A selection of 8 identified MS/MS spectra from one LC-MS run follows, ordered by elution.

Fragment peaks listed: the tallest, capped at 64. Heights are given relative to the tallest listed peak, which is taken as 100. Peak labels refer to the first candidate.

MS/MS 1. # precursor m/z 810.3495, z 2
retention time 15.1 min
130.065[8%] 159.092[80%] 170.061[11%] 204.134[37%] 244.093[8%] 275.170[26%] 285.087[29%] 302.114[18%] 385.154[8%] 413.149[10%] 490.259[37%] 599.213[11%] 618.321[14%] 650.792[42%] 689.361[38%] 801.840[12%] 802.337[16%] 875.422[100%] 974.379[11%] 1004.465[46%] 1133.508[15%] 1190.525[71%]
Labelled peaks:
* 204.13 = y(2) +GK
* 275.17 = y(3) +A
* 490.26 = y(5) +TN
* 618.32 = y(6) +Q
* 689.36 = y(7) +A
* 875.42 = y(9) +GE
* 1004.47 = y(10) +E
* 1133.51 = y(11) +E
* 1190.53 = y(12) +G
* 302.11 = b(2) +WD
* 650.79 = y(13)-H2O²⁺
* 413.15 = b(3)-NH3
* 599.21 = b(5)-NH3
* 801.84 = parent-NH3²⁺
* 244.09 = internal DQ
* 159.09 = immonium W
* 802.34 = parent-NH3²⁺ isotope
Leading candidate: WDQGEEGEAQTNAGK
Assignment confidence: 99%
Theoretical neutral mass: 1618.6859 Da | Mass error: -0.9 ppm | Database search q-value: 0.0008 | Observed mass: 1618.684 Da

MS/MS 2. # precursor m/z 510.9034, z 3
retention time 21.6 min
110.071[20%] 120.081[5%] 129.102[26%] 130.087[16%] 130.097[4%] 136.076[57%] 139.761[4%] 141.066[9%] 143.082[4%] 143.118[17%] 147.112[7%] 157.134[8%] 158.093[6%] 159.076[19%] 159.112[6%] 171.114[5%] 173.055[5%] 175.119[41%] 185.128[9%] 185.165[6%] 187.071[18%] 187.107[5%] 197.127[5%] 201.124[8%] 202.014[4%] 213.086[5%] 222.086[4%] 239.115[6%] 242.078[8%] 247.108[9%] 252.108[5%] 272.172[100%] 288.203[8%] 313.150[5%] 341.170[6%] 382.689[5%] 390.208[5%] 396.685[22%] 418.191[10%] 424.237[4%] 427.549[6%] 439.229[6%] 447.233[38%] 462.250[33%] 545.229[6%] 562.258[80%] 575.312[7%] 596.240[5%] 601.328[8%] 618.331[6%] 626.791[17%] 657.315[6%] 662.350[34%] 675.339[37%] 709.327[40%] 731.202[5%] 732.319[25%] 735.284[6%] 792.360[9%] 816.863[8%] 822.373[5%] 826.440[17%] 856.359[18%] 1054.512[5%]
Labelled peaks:
* 175.12 = y(1) +R
* 390.21 = y(3) +SQ
* 447.23 = y(4) +G
* 562.26 = y(5) +N[Deamidated]
* 675.34 = y(6) +I
* 822.37 = y(7) +M[Oxidation]
* 187.07 = b(2) +GE
* 596.24 = b(7)
* 709.33 = b(8) +L
* 856.36 = b(9) +M[Oxidation]
* 158.09 = y(1)-NH3
* 545.23 = y(5)-NH3
* 792.36 = b(9)-CH4SO
* 159.08 = a(2)
* 252.11 = internal GGH
* 110.07 = immonium H
Leading candidate: GEGGHSALM[Oxidation]IN[Deamidated]GSQR
Assignment confidence: 99%
Theoretical neutral mass: 1529.6893 Da | Mass error: -0.6 ppm | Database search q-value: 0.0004 | Observed mass: 1529.688 Da

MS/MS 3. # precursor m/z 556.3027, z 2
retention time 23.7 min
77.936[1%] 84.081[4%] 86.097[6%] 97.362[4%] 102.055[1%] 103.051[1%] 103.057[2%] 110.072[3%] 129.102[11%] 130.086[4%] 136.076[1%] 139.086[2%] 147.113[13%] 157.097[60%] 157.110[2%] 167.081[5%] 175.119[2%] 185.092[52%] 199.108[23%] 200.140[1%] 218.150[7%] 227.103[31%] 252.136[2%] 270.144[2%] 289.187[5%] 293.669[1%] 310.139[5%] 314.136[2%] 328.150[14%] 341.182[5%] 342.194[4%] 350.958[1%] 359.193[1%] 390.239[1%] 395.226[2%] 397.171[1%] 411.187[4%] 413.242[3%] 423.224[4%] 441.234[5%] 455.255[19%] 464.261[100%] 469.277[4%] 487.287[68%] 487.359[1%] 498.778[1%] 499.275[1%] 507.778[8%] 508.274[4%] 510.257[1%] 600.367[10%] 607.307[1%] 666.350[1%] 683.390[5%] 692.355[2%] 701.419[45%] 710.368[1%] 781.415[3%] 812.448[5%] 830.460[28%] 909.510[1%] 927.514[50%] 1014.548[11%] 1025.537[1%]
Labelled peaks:
* 147.11 = y(1) +K
* 218.15 = y(2) +A
* 289.19 = y(3) +A
* 390.24 = y(4) +T
* 487.29 = y(5) +P
* 600.37 = y(6) +I
* 701.42 = y(7) +T
* 830.46 = y(8) +E
* 927.51 = y(9) +P
* 464.26 = y(9)²⁺
* 1014.55 = y(10) +S
* 507.78 = y(10)²⁺
* 185.09 = b(2) +PS
* 411.19 = b(4) +PE
* 129.10 = y(1)-H2O
* 130.09 = y(1)-NH3
* 200.14 = y(2)-H2O
* 469.28 = y(5)-H2O
* 812.45 = y(8)-H2O
* 909.51 = y(9)-H2O
* 455.26 = y(9)-H2O²⁺
* 167.08 = b(2)-H2O
* 607.31 = b(6)-H2O
* 157.10 = a(2)
* 199.11 = internal PT
* 227.10 = internal PE
* 252.14 = internal PTA-H2O
* 270.14 = internal PTA
* 310.14 = internal PET-H2O
* 314.14 = internal SPE
* 328.15 = internal PET
* 341.18 = internal PTAA
* 413.24 = internal TIPT
* 441.23 = internal PETI
* 84.08 = immonium K-NH3
* 86.10 = immonium L/I
* 102.06 = immonium E
Leading candidate: PSPETIPTAAK
Assignment confidence: 99%
Theoretical neutral mass: 1110.5921 Da | Mass error: -1.1 ppm | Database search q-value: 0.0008 | Observed mass: 1110.591 Da

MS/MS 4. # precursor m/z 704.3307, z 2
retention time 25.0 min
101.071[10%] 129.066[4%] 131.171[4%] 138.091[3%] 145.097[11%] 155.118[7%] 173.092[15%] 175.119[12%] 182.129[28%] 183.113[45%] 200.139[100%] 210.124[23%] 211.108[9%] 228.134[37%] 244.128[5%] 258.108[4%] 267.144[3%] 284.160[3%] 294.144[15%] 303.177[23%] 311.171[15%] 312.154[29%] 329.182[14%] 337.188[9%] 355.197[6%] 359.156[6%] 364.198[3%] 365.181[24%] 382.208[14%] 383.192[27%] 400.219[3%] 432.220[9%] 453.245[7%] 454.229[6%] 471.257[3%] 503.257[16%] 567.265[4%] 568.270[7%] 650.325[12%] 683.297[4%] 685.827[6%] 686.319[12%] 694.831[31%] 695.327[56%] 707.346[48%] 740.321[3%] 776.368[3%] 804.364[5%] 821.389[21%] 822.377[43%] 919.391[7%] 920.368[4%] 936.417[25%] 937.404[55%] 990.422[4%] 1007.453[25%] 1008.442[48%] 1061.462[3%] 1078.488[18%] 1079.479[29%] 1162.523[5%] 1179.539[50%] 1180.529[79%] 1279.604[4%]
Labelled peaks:
* 175.12 = y(1) +R
* 303.18 = y(3) +GA
* 432.22 = y(4) +E
* 503.26 = y(5) +A
* 650.33 = y(6) +F
* 707.35 = y(7) +G
* 822.38 = y(8) +N[Deamidated]
* 937.40 = y(9) +D
* 1008.44 = y(10) +A
* 1079.48 = y(11) +A
* 1180.53 = y(12) +T
* 1279.60 = y(13) +V
* 228.13 = b(2) +QV
* 329.18 = b(3) +T
* 400.22 = b(4) +A
* 471.26 = b(5) +A
* 804.36 = y(8)-H2O
* 919.39 = y(9)-H2O
* 920.37 = y(9)-NH3
* 990.42 = y(10)-H2O
* 1061.46 = y(11)-H2O
* 210.12 = b(2)-H2O
* 211.11 = b(2)-NH3
* 311.17 = b(3)-H2O
* 312.15 = b(3)-NH3
* 382.21 = b(4)-H2O
* 383.19 = b(4)-NH3
* 453.25 = b(5)-H2O
* 454.23 = b(5)-NH3
* 568.27 = b(6)-H2O
* 683.30 = b(7)-H2O
* 740.32 = b(8)-H2O
* 101.07 = a(1)
* 200.14 = a(2)
* 695.33 = parent-H2O²⁺
* 129.07 = internal GA
* 145.10 = internal TA-CO
* 173.09 = internal TA
* 244.13 = internal TAA
* 258.11 = internal AAD
* 359.16 = internal TAAD
Leading candidate: QVTAADN[Deamidated]GFAEGAR
Assignment confidence: 99%
Theoretical neutral mass: 1406.6426 Da | Mass error: +3.0 ppm | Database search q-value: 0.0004 | Observed mass: 1406.647 Da

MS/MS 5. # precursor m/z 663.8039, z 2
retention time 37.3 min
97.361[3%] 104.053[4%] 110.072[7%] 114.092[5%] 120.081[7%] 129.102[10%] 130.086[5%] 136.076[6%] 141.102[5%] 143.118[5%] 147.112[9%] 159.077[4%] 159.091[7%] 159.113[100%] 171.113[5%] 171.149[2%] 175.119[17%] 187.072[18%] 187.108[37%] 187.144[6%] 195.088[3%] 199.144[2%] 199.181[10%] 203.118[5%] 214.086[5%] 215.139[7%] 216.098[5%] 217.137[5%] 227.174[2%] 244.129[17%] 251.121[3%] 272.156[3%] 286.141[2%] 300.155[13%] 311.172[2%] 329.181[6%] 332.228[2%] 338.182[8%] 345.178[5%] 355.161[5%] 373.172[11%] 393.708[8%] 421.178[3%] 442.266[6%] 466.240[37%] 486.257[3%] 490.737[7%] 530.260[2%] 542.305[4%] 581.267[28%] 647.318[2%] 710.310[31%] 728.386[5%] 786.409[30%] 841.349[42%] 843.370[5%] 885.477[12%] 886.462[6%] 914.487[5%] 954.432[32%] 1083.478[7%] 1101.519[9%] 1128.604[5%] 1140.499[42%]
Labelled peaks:
* 175.12 = y(1) +R
* 338.18 = y(2) +Y
* 466.24 = y(3) +Q
* 581.27 = y(4) +N[Deamidated]
* 710.31 = y(5) +E
* 841.35 = y(6) +M
* 421.18 = y(6)²⁺
* 954.43 = y(7) +L
* 1083.48 = y(8) +E
* 1140.50 = y(9) +G
* 187.11 = b(2) +SV
* 244.13 = b(3) +G
* 373.17 = b(4) +E
* 486.26 = b(5) +L
* 355.16 = b(4)-H2O
* 159.11 = a(2)
* 345.18 = a(4)
* 159.08 = internal GE-CO
* 187.07 = internal GE
* 286.14 = internal VGE
* 300.16 = internal GEL
* 104.05 = immonium M
* 136.08 = immonium Y
Leading candidate: SVGELMEN[Deamidated]QYR
Assignment confidence: 99%
Theoretical neutral mass: 1325.5922 Da | Mass error: +0.8 ppm | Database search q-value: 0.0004 | Observed mass: 1325.593 Da

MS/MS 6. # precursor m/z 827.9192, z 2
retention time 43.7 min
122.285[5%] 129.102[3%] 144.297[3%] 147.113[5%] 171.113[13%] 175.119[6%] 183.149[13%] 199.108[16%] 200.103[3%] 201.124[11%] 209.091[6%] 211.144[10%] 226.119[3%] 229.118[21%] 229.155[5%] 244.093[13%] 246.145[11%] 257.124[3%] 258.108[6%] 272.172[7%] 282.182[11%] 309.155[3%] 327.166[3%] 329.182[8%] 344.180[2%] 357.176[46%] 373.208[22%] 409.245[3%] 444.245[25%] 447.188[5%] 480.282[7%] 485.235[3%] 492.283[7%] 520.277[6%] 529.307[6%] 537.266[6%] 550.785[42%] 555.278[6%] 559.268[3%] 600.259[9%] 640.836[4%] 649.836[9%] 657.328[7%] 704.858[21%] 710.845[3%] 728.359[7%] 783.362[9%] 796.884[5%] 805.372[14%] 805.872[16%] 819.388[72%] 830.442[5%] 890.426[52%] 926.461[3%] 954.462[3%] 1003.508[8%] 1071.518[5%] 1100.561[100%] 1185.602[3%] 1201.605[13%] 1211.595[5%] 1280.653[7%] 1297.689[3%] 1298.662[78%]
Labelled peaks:
* 147.11 = y(1) +K
* 373.21 = y(3) +PE
* 444.25 = y(4) +A
* 559.27 = y(5) +D
* 819.39 = y(7) +PY
* 890.43 = y(8) +A
* 1003.51 = y(9) +I
* 1100.56 = y(10) +P
* 550.79 = y(10)²⁺
* 1201.61 = y(11) +T
* 1298.66 = y(12) +P
* 649.84 = y(12)²⁺
* 229.12 = b(2) +LD
* 357.18 = b(3) +Q
* 555.28 = b(5) +PT
* 1211.60 = b(11)
* 129.10 = y(1)-H2O
* 1280.65 = y(12)-H2O
* 640.84 = y(12)-H2O²⁺
* 704.86 = y(13)-H2O²⁺
* 537.27 = b(5)-H2O
* 201.12 = a(2)
* 329.18 = a(3)
* 171.11 = internal PT-CO
* 183.15 = internal PI-CO
* 199.11 = internal PT
* 211.14 = internal PI
* 226.12 = internal QP
* 244.09 = internal DQ
* 282.18 = internal PIA
* 309.16 = internal QPT-H2O
* 327.17 = internal QPT
* 409.25 = internal PTPI
* 447.19 = internal APYD
* 480.28 = internal PTPIA
* 657.33 = internal PIAPYD
Leading candidate: LDQPTPIAPYDAPEK
Assignment confidence: 99%
Theoretical neutral mass: 1653.8250 Da | Mass error: -0.7 ppm | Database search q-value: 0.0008 | Observed mass: 1653.824 Da

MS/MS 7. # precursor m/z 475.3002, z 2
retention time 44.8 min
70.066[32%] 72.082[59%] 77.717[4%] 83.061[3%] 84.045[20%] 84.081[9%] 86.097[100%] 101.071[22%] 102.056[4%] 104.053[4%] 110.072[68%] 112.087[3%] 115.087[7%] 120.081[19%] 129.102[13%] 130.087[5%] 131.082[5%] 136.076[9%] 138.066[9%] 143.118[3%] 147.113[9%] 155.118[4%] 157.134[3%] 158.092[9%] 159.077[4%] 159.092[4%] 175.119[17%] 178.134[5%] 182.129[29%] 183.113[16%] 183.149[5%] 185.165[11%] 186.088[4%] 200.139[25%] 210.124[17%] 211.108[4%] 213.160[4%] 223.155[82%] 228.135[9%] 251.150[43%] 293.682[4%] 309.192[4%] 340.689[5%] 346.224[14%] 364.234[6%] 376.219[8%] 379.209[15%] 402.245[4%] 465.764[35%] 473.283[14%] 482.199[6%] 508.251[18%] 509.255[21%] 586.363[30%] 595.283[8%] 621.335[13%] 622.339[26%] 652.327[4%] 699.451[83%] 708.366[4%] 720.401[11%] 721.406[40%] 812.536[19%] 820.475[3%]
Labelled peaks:
* 175.12 = y(1) +R
* 402.25 = y(4) +IGG
* 473.28 = y(5) +A
* 586.36 = y(6) +I
* 699.45 = y(7) +L
* 812.54 = y(8) +I
* 251.15 = b(2) +HI
* 364.23 = b(3) +L
* 158.09 = y(1)-NH3
* 346.22 = b(3)-H2O
* 223.16 = a(2)
* 228.14 = internal IGG
* 86.10 = immonium L/I
* 110.07 = immonium H
* 112.09 = immonium R-NH3
Leading candidate: HILIAIGGR
Assignment confidence: 99%
Theoretical neutral mass: 948.5869 Da | Mass error: -1.1 ppm | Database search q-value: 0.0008 | Observed mass: 948.586 Da

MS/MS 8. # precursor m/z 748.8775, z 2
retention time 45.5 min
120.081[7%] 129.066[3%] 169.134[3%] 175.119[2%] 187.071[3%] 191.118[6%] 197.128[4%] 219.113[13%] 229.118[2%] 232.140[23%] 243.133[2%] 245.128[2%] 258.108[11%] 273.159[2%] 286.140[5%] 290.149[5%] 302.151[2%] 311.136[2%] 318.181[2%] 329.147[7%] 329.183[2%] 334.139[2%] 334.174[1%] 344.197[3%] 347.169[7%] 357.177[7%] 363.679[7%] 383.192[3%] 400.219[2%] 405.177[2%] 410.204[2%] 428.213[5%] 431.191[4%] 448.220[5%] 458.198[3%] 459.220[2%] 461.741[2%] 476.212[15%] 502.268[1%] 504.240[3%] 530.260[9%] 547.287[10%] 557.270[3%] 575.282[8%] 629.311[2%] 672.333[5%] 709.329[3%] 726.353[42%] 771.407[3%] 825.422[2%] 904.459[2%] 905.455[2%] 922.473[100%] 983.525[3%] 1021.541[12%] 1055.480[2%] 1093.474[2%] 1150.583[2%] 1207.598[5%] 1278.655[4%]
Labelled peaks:
* 175.12 = y(1) +R
* 232.14 = y(2) +G
* 726.35 = y(7)
* 363.68 = y(7)²⁺
* 825.42 = y(8) +V
* 922.47 = y(9) +P
* 461.74 = y(9)²⁺
* 1021.54 = y(10) +V
* 1207.60 = y(12) +GE
* 1278.66 = y(13) +A
* 219.11 = b(2) +FA
* 290.15 = b(3) +A
* 347.17 = b(4) +G
* 476.21 = b(5) +E
* 575.28 = b(6) +V
* 672.33 = b(7) +P
* 771.41 = b(8) +V
* 1150.58 = b(12)
* 709.33 = y(7)-NH3
* 905.46 = y(9)-NH3
* 458.20 = b(5)-H2O
* 557.27 = b(6)-H2O
* 191.12 = a(2)
* 448.22 = a(5)
* 547.29 = a(6)
* 129.07 = internal AG
* 169.13 = internal VP-CO
* 187.07 = internal GE
* 197.13 = internal VP
* 229.12 = internal EV
* 258.11 = internal AGE
* 286.14 = internal GEV
* 329.15 = internal AAGE
* 357.18 = internal AGEV
* 383.19 = internal GEVP
* 120.08 = immonium F
Leading candidate: FAAGEVPVPGPQN[Deamidated]GR
Assignment confidence: 98%
Theoretical neutral mass: 1495.7419 Da | Mass error: -1.0 ppm | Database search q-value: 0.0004 | Observed mass: 1495.740 Da

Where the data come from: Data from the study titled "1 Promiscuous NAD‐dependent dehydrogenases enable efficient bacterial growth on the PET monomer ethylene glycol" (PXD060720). Organism of origin: Paracoccus denitrificans SD1. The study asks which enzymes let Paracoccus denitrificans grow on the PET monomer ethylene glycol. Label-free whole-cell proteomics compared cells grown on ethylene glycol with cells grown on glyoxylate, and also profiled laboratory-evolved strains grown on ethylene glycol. Sample conditions: material: cells. The peptides result from digestion with trypsin. Note that the data were acquired on Orbitrap Exploris 480 with HCD fragmentation.